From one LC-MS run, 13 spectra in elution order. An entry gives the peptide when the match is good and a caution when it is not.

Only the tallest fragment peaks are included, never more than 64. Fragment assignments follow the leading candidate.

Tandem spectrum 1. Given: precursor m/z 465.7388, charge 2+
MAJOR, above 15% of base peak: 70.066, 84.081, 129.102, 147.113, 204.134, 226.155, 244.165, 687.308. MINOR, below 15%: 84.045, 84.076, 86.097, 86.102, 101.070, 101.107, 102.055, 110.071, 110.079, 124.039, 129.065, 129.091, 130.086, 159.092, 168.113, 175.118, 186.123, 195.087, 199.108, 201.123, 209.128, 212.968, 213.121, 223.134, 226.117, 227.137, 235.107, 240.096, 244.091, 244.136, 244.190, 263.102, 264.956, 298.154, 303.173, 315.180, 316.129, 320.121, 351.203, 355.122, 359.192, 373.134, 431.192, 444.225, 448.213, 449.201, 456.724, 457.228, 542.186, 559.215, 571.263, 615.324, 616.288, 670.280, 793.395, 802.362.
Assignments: 70.066 is immonium P | 84.045 is immonium E-H2O | 84.081 is immonium K-NH3 | 101.070 is immonium Q | 101.107 is a(1)+ | 102.055 is immonium E | 129.102 is y(1)-H2O+ | 130.086 is y(1)-NH3+ | 147.113 is y(1)+ | 159.092 is immonium W | 226.155 is y(2)-H2O+ | 227.137 is y(2)-NH3+ | 244.091 is int QD | 244.165 is y(2)+ | 298.154 is b(2)-NH3+ | 315.180 is b(2)+ | 316.129 is int WE | 355.122 is int EQD-H2O | 359.192 is y(3)+ | 373.134 is int EQD | 444.225 is b(3)+ | 456.724 is prec-H2O++ | 457.228 is prec-NH3++ | 559.215 is int WEQD | 616.288 is y(5)+ | 670.280 is b(5)-NH3+ | 687.308 is b(5)+ | 802.362 is y(6)+
Peptide: KWEQDPK
How sure: 99%

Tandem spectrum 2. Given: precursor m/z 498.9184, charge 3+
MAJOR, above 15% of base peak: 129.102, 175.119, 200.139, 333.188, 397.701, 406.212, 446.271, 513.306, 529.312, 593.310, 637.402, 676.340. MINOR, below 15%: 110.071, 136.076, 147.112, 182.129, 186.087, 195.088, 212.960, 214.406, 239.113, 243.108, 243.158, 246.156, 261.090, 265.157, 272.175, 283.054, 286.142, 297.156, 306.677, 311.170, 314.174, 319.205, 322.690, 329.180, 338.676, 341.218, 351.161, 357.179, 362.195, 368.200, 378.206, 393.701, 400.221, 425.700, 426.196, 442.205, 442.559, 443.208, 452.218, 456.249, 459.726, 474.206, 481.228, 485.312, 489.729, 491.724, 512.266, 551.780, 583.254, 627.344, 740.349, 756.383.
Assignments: 175.119 is y(1)+ | 182.129 is b(2)-H2O+ | 200.139 is b(2)+ | 243.108 is int NQ | 246.156 is y(2)+ | 265.157 is y(5)-CH4SO++ | 297.156 is y(5)++ | 311.170 is b(3)-H2O+ | 314.174 is b(6)++ | 329.180 is b(3)+ | 333.188 is y(3)+ | 378.206 is b(7)++ | 400.221 is b(4)+ | 425.700 is y(7)-H2O++ | 426.196 is y(7)-NH3++ | 443.208 is b(8)-NH3++ | 446.271 is y(4)+ | 459.726 is y(8)-CH4SO++ | 491.724 is y(8)++ | 513.306 is b(5)+ | 529.312 is y(5)-CH4SO+ | 593.310 is y(5)+ | 627.344 is b(6)+ | 676.340 is y(6)-CH4SO+ | 740.349 is y(6)+
Peptide: AKEAINQM(+15.99)M(+15.99)LSAR
How sure: 99%

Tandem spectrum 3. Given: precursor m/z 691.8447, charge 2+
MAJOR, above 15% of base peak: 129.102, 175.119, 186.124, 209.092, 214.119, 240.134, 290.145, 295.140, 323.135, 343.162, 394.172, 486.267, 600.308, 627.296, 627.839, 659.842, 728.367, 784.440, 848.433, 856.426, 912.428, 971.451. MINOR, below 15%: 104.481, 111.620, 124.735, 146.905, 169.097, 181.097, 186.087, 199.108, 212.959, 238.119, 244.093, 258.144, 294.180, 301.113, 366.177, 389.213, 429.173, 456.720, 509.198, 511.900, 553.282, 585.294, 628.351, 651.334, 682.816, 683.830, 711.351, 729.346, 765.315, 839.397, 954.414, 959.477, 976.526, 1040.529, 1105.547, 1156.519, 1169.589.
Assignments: 129.102 is y(1)-H2O+ | 186.124 is a(2)+ | 214.119 is b(2)+ | 294.180 is y(2)+ | 343.162 is b(3)+ | 389.213 is b(7)-H2O++ | 456.720 is y(7)++ | 585.294 is y(9)++ | 659.842 is prec-CH4SO++ | 848.433 is y(7)-CH4SO+ | 912.428 is y(7)+ | 976.526 is y(8)-CH4SO+ | 1040.529 is y(8)+ | 1169.589 is y(9)+
Peptide: NVEKPVQM(+15.99)M(+15.99)FK
How sure: 90%

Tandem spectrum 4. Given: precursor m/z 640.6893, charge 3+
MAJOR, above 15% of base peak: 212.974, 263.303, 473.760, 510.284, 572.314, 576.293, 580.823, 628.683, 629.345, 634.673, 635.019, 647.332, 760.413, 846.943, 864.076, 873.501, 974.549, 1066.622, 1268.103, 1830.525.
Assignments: 473.760 is b(8)++ | 572.314 is b(10)-NH3++ | 576.293 is y(6)+ | 580.823 is b(10)++ | 635.019 is prec-NH3+++ | 647.332 is y(7)+ | 760.413 is y(8)+ | 846.943 is y(16)++ | 873.501 is y(9)+ | 974.549 is y(10)+
Peptide: KVLEHTTHTLLAGEAATK
How sure: 90%

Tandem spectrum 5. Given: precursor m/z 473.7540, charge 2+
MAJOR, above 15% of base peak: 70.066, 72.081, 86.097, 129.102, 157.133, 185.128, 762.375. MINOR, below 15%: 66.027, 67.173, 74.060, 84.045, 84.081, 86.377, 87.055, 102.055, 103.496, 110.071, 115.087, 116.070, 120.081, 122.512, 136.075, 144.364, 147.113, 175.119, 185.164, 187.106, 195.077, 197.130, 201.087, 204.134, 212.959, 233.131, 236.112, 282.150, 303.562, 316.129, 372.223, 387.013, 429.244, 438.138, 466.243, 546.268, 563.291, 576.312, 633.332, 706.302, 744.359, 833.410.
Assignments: 70.066 is immonium P | 84.045 is immonium E-H2O | 84.081 is immonium K-NH3 | 86.097 is immonium L/I | 102.055 is immonium E | 120.081 is immonium F | 129.102 is y(1)-H2O+ | 147.113 is y(1)+ | 157.133 is a(2)+ | 185.128 is b(2)+ | 187.106 is y(2)-NH3+ | 201.087 is int AE | 204.134 is y(2)+ | 372.223 is y(4)+ | 429.244 is y(5)+ | 576.312 is y(6)+ | 633.332 is y(7)+ | 744.359 is y(8)-H2O+ | 762.375 is y(8)+ | 833.410 is y(9)+
Peptide: LAEGFGPAGK
How sure: 99%

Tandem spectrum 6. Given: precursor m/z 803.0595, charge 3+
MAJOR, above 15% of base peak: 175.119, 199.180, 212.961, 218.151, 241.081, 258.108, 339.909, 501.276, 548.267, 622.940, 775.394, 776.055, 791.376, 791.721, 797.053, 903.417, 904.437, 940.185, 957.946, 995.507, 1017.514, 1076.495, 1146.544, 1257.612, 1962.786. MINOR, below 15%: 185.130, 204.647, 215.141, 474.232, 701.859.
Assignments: 218.151 is y(2)+ | 241.081 is b(2)-NH3+ | 258.108 is b(2)+ | 548.267 is y(5)+ | 701.859 is y(12)++ | 775.394 is y(7)+ | 797.053 is prec-H2O+++ | 904.437 is y(8)+ | 1017.514 is y(9)+ | 1257.612 is y(11)-NH3+
Peptide: QEEEKTM(+15.99)LKQEIENLSQDAK
How sure: 90%

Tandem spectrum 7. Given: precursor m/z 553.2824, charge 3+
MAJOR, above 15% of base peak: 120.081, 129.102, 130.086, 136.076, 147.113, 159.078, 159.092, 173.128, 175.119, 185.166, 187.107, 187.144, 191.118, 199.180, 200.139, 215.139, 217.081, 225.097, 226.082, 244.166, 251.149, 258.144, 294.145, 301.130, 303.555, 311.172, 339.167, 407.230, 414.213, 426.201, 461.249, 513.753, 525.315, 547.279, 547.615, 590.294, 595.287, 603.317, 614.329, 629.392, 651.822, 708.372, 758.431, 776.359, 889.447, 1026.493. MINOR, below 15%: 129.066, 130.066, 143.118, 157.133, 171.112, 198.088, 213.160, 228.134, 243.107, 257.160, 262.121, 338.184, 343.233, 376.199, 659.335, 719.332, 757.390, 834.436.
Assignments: 129.102 is y(1)-H2O+ | 130.086 is y(1)-NH3+ | 136.076 is immonium Y | 143.118 is int LG-CO | 147.113 is y(1)+ | 159.092 is immonium W | 171.112 is int LG | 200.139 is int NI-CO | 225.097 is b(2)-H2O+ | 226.082 is b(2)-NH3+ | 228.134 is int NI | 243.107 is b(2)+ | 251.149 is int HL | 257.160 is y(2)-H2O+ | 258.144 is y(2)-NH3+ | 301.130 is int YH | 338.184 is b(3)-H2O+ | 339.167 is b(3)-NH3+ | 376.199 is b(6)-H2O++ | 414.213 is int LYH | 461.249 is y(3)+ | 513.753 is y(8)++ | 547.279 is prec-H2O+++ | 547.615 is prec-NH3+++ | 590.294 is y(4)+ | 595.287 is y(9)++ | 614.329 is b(5)-H2O+ | 651.822 is y(10)++ | 708.372 is y(11)++ | 719.332 is y(5)+ | 776.359 is y(6)+ | 889.447 is y(7)+ | 1026.493 is y(8)+
Peptide: QNILYHLGEEWQK
How sure: 99%

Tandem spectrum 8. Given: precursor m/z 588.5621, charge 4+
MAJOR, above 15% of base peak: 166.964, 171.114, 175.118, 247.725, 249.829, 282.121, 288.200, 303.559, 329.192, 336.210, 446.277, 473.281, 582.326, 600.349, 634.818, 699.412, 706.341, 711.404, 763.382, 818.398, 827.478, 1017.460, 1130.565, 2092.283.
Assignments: 171.114 is int LG | 175.118 is y(1)+ | 282.121 is int GSH | 446.277 is b(4)+ | 473.281 is y(4)+ | 600.349 is b(6)+ | 699.412 is b(7)+ | 706.341 is y(12)++ | 818.398 is y(14)-NH3++ | 827.478 is b(8)+ | 1017.460 is y(8)+ | 1130.565 is y(9)+
Peptide: KLGFPGVQIGSHINEWDLNAR
How sure: 90%

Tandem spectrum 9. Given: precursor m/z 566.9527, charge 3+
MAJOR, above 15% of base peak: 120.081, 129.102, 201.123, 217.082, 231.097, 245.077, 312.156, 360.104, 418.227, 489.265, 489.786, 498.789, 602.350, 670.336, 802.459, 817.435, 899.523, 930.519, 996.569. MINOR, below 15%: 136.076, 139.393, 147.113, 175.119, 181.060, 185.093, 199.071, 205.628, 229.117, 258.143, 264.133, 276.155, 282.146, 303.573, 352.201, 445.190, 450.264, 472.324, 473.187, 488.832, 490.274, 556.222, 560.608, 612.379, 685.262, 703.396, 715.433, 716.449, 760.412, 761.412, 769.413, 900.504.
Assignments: 129.102 is y(1)-H2O+ | 147.113 is y(1)+ | 185.093 is int PS | 201.123 is int SI | 217.082 is a(2)+ | 229.117 is int DI | 231.097 is int TE | 245.077 is b(2)+ | 258.143 is y(2)-H2O+ | 264.133 is int PPS-H2O | 276.155 is y(2)+ | 282.146 is int PPS | 360.104 is b(3)+ | 418.227 is y(4)+ | 445.190 is a(4)+ | 450.264 is y(9)++ | 473.187 is b(4)+ | 489.265 is y(5)+ | 489.786 is y(10)-H2O++ | 490.274 is y(10)-NH3++ | 498.789 is y(10)++ | 556.222 is b(5)-H2O+ | 602.350 is y(6)+ | 685.262 is b(6)-H2O+ | 715.433 is y(7)+ | 802.459 is y(8)+ | 899.523 is y(9)+ | 996.569 is y(10)+
Peptide: DEDITEPPSILAAAEK
How sure: 99%

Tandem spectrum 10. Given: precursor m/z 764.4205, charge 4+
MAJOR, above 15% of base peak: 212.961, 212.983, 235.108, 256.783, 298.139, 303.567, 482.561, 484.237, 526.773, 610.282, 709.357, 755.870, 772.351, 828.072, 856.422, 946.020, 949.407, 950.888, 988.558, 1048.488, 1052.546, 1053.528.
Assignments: 235.108 is b(2)+ | 526.773 is y(9)++ | 610.282 is y(5)+ | 709.357 is y(6)+ | 856.422 is y(7)+ | 1052.546 is y(9)+
Peptide: AYVPIAKVKDVYVVTDQIPVFVTM(+15.99)SQK
How sure: 60%
Alternative assignments: anything else (40%)

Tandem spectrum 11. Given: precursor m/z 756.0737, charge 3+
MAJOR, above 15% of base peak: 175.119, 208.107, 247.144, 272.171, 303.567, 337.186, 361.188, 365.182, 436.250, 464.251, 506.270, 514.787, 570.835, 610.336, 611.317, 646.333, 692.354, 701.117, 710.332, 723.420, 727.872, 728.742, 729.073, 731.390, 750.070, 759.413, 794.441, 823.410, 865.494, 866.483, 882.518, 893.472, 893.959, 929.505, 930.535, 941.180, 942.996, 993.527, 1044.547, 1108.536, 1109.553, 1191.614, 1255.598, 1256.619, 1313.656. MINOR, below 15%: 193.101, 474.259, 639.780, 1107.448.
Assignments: 175.119 is y(1)+ | 208.107 is b(2)-H2O+ | 247.144 is int VF | 272.171 is y(2)+ | 365.182 is b(4)-NH3+ | 464.251 is b(5)-NH3+ | 506.270 is y(4)+ | 570.835 is b(11)-H2O++ | 610.336 is b(6)-H2O+ | 611.317 is b(6)-NH3+ | 692.354 is y(12)++ | 710.332 is y(6)+ | 723.420 is b(7)-H2O+ | 727.872 is y(13)++ | 750.070 is prec-H2O+++ | 759.413 is y(7)-CH4SO+ | 794.441 is b(8)-H2O+ | 823.410 is y(7)+ | 865.494 is b(9)-H2O+ | 866.483 is b(9)-NH3+ | 893.472 is y(16)++ | 942.996 is y(17)++ | 993.527 is y(9)+ | 1044.547 is y(10)-CH4SO+ | 1108.536 is y(10)+ | 1191.614 is y(11)-CH4SO+ | 1255.598 is y(11)+
Peptide: QPGVVFIAAKFDGILGM(+15.99)AYPR
How sure: 99%

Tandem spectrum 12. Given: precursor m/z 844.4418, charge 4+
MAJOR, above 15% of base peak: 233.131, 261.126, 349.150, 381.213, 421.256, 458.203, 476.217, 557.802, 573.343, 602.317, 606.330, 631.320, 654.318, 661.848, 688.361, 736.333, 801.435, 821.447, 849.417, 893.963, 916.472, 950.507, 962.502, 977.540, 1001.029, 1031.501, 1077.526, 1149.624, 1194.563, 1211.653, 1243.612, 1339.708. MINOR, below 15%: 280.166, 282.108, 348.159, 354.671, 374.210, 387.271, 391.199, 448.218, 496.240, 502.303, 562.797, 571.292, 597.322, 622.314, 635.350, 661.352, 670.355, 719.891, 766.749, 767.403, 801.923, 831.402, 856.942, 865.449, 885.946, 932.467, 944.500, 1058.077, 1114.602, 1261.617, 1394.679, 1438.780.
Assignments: 233.131 is a(2)+ | 261.126 is b(2)+ | 348.159 is b(3)+ | 349.150 is int GQY | 374.210 is int PYL | 391.199 is int QYV | 421.256 is y(3)+ | 448.218 is int GQYV | 458.203 is b(4)-H2O+ | 476.217 is b(4)+ | 557.802 is y(10)++ | 597.322 is y(11)-H2O++ | 602.317 is int PYLLD | 606.330 is y(11)++ | 635.350 is y(5)+ | 661.352 is y(12)-H2O++ | 661.848 is y(12)-NH3++ | 670.355 is y(12)++ | 719.891 is y(13)++ | 736.333 is b(6)+ | 766.749 is y(21)+++ | 821.447 is y(7)+ | 831.402 is b(7)-H2O+ | 849.417 is b(7)+ | 856.942 is y(15)-NH3++ | 865.449 is y(15)++ | 893.963 is y(16)++ | 944.500 is b(8)-H2O+ | 950.507 is y(17)++ | 962.502 is b(8)+ | 977.540 is y(9)+ | 1001.029 is y(18)++ | 1077.526 is b(9)+ | 1114.602 is y(10)+ | 1149.624 is y(21)++ | 1211.653 is y(11)+ | 1243.612 is b(11)-H2O+ | 1261.617 is b(11)+ | 1339.708 is y(12)+ | 1438.780 is y(13)+
Peptide: M(+15.99)LSQPYLLDPSITLGQYVQPHGVSVVDFVR
How sure: 99%

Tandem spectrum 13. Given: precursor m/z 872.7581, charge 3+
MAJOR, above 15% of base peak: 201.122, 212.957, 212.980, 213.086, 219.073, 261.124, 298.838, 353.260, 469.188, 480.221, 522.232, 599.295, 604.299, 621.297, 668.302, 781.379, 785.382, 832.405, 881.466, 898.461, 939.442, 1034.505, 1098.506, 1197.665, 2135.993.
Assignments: 469.188 is b(4)-NH3+ | 480.221 is y(4)+ | 522.232 is int PYFN | 599.295 is b(5)+ | 604.299 is y(6)-CH4SO+ | 621.297 is int PYFNV | 668.302 is y(6)+ | 781.379 is y(7)+ | 785.382 is b(6)+ | 898.461 is b(7)+ | 1034.505 is y(10)-CH4SO+ | 1098.506 is y(10)+
Peptide: QIEDLWLPYFNVTTDITSSAM(+15.99)R
How sure: 90%

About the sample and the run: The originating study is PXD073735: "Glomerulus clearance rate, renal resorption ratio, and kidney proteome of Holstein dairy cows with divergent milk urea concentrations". The sample was obtained from Bos taurus. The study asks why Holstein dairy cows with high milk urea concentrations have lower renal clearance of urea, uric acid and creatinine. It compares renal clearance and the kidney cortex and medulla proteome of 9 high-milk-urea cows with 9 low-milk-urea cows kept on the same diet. Enzyme: trypsin. Mass spectrometer: Q Exactive HF.